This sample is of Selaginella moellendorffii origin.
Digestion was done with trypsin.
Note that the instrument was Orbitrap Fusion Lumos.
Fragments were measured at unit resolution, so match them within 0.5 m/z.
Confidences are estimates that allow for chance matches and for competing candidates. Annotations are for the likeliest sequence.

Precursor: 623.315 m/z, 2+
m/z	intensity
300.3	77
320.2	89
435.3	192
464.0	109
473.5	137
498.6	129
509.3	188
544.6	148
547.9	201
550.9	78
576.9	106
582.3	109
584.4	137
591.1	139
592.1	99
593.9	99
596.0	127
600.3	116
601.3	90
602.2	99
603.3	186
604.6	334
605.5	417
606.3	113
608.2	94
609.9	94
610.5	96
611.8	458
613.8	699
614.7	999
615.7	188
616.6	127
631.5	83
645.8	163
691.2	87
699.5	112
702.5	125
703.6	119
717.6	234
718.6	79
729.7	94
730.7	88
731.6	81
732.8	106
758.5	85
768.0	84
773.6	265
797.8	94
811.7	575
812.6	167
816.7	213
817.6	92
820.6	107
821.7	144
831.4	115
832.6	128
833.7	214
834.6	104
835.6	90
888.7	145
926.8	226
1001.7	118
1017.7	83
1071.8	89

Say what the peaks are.
473.5,y5+
544.6,y6+
811.7,y9+
926.8,y10+
320.2,b3+
435.3,b4+
631.5,b6+
702.5,b7+
773.6,b8+
1071.8,b12+
614.7,p-H2O++

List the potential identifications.
DGFDPVAAGGIAR
Certainty: almost certain, 99%
Close rivals: none

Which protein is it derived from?
Uncharacterized protein (SELMODRAFT_416167, D8RYA7), residues 205 to 217 (other genes whose proteins hold it: 1).